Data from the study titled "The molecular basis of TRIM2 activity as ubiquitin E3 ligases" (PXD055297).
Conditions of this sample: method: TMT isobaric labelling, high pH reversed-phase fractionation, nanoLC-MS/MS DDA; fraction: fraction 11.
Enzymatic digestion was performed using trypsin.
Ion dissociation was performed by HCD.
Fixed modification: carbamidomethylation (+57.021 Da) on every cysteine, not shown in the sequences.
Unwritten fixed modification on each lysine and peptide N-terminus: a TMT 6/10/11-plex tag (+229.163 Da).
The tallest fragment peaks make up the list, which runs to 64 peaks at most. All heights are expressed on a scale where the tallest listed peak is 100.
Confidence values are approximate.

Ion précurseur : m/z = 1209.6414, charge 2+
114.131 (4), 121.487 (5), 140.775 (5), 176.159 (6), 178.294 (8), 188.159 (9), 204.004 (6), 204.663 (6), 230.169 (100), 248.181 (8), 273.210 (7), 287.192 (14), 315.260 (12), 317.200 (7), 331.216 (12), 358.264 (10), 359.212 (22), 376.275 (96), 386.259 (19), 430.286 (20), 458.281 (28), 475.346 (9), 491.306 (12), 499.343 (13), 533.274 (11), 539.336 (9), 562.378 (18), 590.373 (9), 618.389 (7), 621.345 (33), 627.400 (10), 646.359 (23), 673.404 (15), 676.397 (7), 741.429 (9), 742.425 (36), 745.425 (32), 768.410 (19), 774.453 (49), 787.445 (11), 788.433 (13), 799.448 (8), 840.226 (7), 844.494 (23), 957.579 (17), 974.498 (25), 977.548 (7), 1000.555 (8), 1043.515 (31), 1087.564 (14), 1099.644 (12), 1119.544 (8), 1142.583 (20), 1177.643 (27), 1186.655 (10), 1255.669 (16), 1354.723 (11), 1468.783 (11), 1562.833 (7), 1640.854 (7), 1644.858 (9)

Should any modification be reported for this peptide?
Yes. What should be reported: oxidation on M15.

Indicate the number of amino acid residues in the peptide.
Its length is 18 residues.

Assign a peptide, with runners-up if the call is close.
{"GVLQDGEDVLVNVNM[Oxidation]VDK": 0.90}

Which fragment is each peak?
- 230.169: tag ion
- 376.275: y1
- 742.425: b5
- 1043.515: b8
- 1177.643: precursor-CH4SO²⁺
- 1142.583: b9
- 386.259: b2
- 1255.669: b10
- 673.404: y4-CH4SO
- 287.192: b1
- 499.343: b3
- 491.306: y2
- 787.445: y5-CH4SO
- 1468.783: b12
- 1354.723: b11
- 358.264: a2
- 627.400: b4
- 590.373: y3
- 1000.555: y7-CH4SO
- 799.448: b6

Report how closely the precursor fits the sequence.
Using the theoretical m/z of 1209.6512, one obtains an error of -8.1 ppm.

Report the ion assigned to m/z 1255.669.
Peak m/z 1255.669 -> b10: the first 10 residues (GVLQDGEDVL), charge 1+.

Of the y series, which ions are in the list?
y1, y2 and y3.

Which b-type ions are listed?
b1, b2, b3, b4, b5, b6, b8, b9, b10, b11 and b12.